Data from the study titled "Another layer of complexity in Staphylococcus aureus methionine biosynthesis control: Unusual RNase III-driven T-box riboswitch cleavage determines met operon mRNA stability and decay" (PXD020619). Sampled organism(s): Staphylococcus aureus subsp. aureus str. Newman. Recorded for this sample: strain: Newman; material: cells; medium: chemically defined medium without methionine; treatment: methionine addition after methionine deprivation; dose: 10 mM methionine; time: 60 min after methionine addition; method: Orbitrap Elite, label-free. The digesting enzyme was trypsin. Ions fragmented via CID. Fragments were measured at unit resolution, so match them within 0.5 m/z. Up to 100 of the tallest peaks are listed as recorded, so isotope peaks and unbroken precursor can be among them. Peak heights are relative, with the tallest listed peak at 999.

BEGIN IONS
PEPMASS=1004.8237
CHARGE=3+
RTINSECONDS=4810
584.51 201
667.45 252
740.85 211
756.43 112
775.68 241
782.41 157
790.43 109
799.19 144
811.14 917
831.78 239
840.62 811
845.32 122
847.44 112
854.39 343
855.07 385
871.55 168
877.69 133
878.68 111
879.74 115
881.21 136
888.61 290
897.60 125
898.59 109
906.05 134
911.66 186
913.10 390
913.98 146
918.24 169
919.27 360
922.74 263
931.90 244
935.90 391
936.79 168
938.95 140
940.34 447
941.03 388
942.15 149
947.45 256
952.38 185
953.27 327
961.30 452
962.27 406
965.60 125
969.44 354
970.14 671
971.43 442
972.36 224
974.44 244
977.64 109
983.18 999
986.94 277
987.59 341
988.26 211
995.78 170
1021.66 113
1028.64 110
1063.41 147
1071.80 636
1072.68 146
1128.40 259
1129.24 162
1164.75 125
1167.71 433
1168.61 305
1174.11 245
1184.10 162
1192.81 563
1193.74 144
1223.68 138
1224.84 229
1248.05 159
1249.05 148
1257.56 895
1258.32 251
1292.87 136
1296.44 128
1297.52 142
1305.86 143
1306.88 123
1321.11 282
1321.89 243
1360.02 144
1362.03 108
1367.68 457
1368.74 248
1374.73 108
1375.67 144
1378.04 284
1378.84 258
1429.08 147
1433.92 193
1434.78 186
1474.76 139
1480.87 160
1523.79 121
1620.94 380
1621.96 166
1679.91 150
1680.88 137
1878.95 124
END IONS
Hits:
1) (cam)-VTNKEELSLAYSPGVAEPC(cam)KDIYEDK [75%]
Identified fragments:
y9^2	584.51
y5	667.45
y6	782.41
y14^2	811.14
y15^2	854.39
b7	871.55
y24^3	919.27
y16^2	935.90
y25^3	953.27
y17^2	971.43
y19^2 or b9	1071.80
y20^2	1128.40
y9	1167.71
y9 iso1	1168.61
y21^2	1192.81
y22^2	1257.56
b11	1305.86
b11 iso1	1306.88
y11	1367.68
y11 iso1	1368.74
y25^2	1429.08
b25^2	1433.92
y13	1523.79
y14	1620.94
y14 iso1	1621.96